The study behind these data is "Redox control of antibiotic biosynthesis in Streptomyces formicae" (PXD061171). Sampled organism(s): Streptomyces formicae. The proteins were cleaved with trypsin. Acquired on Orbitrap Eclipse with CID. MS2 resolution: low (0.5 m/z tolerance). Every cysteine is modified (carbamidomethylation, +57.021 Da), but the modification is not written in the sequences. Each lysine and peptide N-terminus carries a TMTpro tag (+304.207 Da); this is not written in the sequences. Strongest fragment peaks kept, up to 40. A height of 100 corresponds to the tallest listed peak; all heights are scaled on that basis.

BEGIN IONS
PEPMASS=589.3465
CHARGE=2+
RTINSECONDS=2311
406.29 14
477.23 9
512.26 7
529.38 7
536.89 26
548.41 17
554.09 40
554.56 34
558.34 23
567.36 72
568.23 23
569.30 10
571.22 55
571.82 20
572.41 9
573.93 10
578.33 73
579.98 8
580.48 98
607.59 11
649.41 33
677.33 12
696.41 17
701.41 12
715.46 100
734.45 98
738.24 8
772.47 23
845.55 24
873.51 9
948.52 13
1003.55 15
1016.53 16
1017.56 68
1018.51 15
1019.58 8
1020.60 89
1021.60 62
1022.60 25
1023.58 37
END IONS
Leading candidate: TAATPVGTR
Match probability: 99%
Other possibilities: none in contention
Elemental formula: C44[13C]7H89N13[15N]2O16
Intensity explained: 21%
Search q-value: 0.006
Source protein: HTH lysR-type domain-containing protein (KY5_0377, A0A291Q1L6)
Location: 255-263
Species: Streptomyces formicae
Precursor neutral mass: 1176.678 Da
Marked peaks:
406.29: b1+
477.23: b2+
512.26: y5-NH3+
529.38: y5+
548.41: b3+
580.48: prec-H2O++
649.41: b4+
701.41: y7+
772.47: y8+
845.55: b6+
1003.55: b8+